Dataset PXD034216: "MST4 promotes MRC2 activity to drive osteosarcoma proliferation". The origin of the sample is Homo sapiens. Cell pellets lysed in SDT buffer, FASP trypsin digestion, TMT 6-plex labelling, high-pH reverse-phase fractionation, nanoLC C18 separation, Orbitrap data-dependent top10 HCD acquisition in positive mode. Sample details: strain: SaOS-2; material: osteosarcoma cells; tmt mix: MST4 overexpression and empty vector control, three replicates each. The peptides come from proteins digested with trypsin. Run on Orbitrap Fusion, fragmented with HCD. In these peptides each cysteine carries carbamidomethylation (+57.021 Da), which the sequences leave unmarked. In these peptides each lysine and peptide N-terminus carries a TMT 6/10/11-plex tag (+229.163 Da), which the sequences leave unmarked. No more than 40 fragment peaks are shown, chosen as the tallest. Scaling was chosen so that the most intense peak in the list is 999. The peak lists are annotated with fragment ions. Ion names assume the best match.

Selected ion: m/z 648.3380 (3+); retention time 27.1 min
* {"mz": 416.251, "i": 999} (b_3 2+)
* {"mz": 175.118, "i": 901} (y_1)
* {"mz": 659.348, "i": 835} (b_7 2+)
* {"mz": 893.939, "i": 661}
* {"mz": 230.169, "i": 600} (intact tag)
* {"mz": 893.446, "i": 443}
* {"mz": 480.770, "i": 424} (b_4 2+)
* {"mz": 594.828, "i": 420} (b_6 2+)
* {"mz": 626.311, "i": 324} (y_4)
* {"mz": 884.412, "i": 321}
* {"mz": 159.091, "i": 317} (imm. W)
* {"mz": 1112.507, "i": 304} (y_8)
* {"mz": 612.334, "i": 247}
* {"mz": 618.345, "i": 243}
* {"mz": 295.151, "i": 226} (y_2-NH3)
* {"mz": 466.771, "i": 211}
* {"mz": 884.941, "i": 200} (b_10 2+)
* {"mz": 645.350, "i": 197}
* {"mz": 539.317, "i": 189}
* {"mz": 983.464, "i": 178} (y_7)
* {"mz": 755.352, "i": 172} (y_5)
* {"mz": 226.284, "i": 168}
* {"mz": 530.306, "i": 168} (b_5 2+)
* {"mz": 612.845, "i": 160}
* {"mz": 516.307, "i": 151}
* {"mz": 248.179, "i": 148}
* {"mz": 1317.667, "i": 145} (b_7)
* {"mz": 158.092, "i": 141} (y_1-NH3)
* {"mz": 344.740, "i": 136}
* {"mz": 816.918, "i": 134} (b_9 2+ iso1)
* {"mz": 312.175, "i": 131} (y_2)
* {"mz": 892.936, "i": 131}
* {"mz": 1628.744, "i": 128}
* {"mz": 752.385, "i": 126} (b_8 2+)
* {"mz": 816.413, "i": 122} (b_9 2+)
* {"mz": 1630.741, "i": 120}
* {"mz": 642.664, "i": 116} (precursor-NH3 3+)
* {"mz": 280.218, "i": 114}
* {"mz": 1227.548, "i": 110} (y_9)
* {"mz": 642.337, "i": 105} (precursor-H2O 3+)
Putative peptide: KEDEVEEWQHR
Est. probability: 0.99
PTMs: only the fixed ones | Formula: C79[13C]8H133N21[15N]2O27 | Monoisotopic mass: 1941.9950 Da | Error: -1.5 ppm | Matched intensity: 66% | Cleavages seen: 9 of 10 | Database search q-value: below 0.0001 | Protein: Ezrin (EZR, P15311) | Organism: Homo sapiens | Neutral mass: 1941.992 Da | Residues the ladder does not order: K1-E2